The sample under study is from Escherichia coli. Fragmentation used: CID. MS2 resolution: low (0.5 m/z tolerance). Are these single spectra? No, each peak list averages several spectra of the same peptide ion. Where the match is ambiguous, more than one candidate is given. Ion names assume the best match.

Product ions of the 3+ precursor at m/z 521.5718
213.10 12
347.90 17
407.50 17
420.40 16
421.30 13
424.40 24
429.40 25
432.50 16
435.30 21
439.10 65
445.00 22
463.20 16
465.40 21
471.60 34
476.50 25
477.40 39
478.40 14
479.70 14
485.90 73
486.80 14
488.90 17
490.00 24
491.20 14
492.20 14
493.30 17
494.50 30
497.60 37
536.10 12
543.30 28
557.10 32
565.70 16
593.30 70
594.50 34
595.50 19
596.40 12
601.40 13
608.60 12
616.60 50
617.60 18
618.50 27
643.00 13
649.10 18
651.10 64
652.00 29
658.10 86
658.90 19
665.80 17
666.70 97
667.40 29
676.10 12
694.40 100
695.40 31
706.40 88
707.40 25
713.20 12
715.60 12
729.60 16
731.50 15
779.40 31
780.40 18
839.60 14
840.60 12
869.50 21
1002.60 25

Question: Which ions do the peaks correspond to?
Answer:
- 213.10: b2
- 347.90: y6 2+
- 429.40: y7 2+
- 435.30: b7 2+
- 485.90: b8 2+
- 543.30: b5
- 593.30: y5
- 676.10: y11 2+
- 694.40: y6
- 695.40: y6 isotope
- 706.40: b6
- 707.40: b6 isotope
- 869.50: b7

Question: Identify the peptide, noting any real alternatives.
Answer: {"DPTTQYYTGEYPK": 0.99}

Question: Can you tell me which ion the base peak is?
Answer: Peak at m/z 694.40, assigned y6: the last 6 residues (TGEYPK), charge 1+.